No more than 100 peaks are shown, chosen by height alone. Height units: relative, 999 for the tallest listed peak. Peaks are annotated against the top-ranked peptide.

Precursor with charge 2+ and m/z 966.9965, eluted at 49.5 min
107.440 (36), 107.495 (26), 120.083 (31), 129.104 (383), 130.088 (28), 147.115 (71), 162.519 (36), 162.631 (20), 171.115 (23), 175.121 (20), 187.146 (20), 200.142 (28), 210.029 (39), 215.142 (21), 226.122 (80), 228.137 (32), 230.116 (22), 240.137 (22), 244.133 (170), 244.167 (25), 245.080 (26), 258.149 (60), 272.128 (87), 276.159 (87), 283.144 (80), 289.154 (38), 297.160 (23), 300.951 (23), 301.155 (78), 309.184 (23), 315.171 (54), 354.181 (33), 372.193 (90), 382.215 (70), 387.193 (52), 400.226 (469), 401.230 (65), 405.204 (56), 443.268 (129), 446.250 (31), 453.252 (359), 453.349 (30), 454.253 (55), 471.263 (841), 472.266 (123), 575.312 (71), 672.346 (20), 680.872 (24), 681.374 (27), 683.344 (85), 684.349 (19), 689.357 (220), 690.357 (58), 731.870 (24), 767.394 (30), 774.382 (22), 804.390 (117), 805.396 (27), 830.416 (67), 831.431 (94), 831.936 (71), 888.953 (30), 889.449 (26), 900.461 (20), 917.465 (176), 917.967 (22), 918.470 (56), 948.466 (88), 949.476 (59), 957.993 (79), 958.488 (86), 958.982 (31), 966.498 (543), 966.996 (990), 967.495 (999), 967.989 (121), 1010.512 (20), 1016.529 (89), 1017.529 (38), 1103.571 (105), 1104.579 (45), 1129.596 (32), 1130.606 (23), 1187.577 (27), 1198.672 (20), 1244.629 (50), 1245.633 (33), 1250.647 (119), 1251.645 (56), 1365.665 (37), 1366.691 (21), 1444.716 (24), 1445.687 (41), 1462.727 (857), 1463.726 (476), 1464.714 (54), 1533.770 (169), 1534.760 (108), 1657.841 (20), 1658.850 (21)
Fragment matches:
m/z 120.083: imm F
m/z 129.104: a2
m/z 130.088: y1-NH3
m/z 147.115: y1
m/z 171.115: int. GL
m/z 200.142: int. KA
m/z 244.133: a3
m/z 258.149: y2-H2O
m/z 272.128: b3
m/z 276.159: y2
m/z 301.155: int. GDK
m/z 315.171: int. DKA
m/z 372.193: int. GDKA
m/z 382.215: b4-H2O
m/z 387.193: y3-H2O
m/z 400.226: b4
m/z 401.230: b4 M+1
m/z 405.204: y3
m/z 443.268: a5
m/z 453.252: b5-H2O
m/z 454.253: b5-H2O M+1
m/z 471.263: b5
m/z 472.266: b5 M+1
m/z 575.312: y5
m/z 683.344: b7
m/z 684.349: b7 M+1
m/z 689.357: y6
m/z 690.357: y6 M+1
m/z 731.870: y13 2+
m/z 767.394: y14 2+
m/z 804.390: y7
m/z 805.396: y7 M+1
m/z 830.416: b8
m/z 831.431: y15 2+
m/z 831.936: y15 2+ M+1
m/z 888.953: y16 2+
m/z 889.449: y16 2+ M+1
m/z 917.465: y8
m/z 918.470: y8 M+1
m/z 957.993: precursor-H2O 2+
m/z 958.488: precursor-H2O 2+ M+1
m/z 958.982: precursor-H2O 2+ M+2
m/z 966.996: precursor 2+
m/z 967.495: precursor 2+ M+1
m/z 967.989: precursor 2+ M+2
m/z 1016.529: y9
m/z 1017.529: y9 M+1
m/z 1103.571: y10
m/z 1104.579: y10 M+1
m/z 1129.596: b11
m/z 1130.606: b11 M+1
m/z 1244.629: b12
m/z 1245.633: b12 M+1
m/z 1250.647: y11
m/z 1251.645: y11 M+1
m/z 1365.665: y12
m/z 1444.716: y13-H2O
m/z 1445.687: y13-NH3
m/z 1462.727: y13
m/z 1463.726: y13 M+1
m/z 1533.770: y14
m/z 1534.760: y14 M+1
m/z 1657.841: b16
m/z 1658.850: b16 M+1
Possible identities:
- VGDKAPDFSVLDNGLEEK, 99%
Mods: none | Elemental formula: C84H133N21O31 | Calculated monoisotopic mass: 1931.9476 Da | Explained intensity: 85% | Bonds covered: 15 of 17 | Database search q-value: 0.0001 | Protein: Thiol peroxidase (tpx, A0A291KH58) | Residues: 21-38 | Taxon: Brochothrix thermosphacta

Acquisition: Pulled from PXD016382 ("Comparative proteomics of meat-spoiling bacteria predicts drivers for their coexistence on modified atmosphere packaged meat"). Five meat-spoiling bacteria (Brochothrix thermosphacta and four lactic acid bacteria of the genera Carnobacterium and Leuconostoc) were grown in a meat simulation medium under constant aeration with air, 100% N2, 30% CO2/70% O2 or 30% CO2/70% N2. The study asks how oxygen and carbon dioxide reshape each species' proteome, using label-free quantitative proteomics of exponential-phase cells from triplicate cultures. Protein digestion was performed with trypsin. Acquisition: HCD on Q Exactive HF-X.